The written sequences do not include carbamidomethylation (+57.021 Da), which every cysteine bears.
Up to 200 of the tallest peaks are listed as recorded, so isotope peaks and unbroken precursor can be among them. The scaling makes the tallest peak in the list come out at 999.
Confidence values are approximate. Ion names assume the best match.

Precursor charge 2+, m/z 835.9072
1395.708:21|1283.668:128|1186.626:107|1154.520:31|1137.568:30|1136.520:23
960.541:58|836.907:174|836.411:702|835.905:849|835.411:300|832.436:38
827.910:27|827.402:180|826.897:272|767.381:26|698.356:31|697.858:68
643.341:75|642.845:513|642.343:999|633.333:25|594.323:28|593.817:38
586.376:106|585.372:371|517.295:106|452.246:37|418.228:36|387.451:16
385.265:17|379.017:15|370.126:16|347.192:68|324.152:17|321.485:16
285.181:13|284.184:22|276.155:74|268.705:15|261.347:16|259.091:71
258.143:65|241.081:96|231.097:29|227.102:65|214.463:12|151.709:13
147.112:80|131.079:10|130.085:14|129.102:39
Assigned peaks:
- y_1 +K, 147.11
- y_2 +E, 276.16
- y_3 +A, 347.19
- y_4 +A, 418.23
- y_5 +V, 517.30
- y_8 +TVD, 832.44
- y_9 +K, 960.54
- y_11 +PE, 1186.63
- y_11(2+), 593.82
- y_12 +P, 1283.67
- y_12(2+), 642.34
- b_2 +EE, 259.09
- b_10, 1154.52
- y_1-18, 129.10
- y_1-17, 130.09
- y_2-18, 258.14
- y_12-18(2+), 633.33
- y_13-18(2+), 697.86
- b_2-18, 241.08
- b_3-18, 370.13
- a_2, 231.10
- p-18(2+), 826.90
- p(2+), 835.91
- internal-EP, 227.10
- internal-EPP, 324.15
- internal-PPEK, 452.25
- y_11(2+)+i, 594.32
- y_12(2+)+i, 642.85
- y_13-18(2+)+i, 698.36
- p-18(2+)+i, 827.40
- p-18(2+)+2i, 827.91
- p(2+)+i, 836.41
- p(2+)+2i, 836.91
Proposed sequence: EEEPPEKTVDVAAEK
Match confidence: very strong, 99%
Calculated monoisotopic mass: 1669.8047 Da; Precursor error: -2.9 ppm; Bonds covered: 10 of 14; Protein match: SAP domain-containing ribonucleoprotein (SARNP, P82979); Position in protein: 74-88; Protein's organism: Homo sapiens; Neutral mass: 1669.800 Da; Order taken from the database: P5-E6, T8-D10

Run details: The sample was sourced from Homo sapiens. Enzyme: trypsin. The fragments were produced by HCD.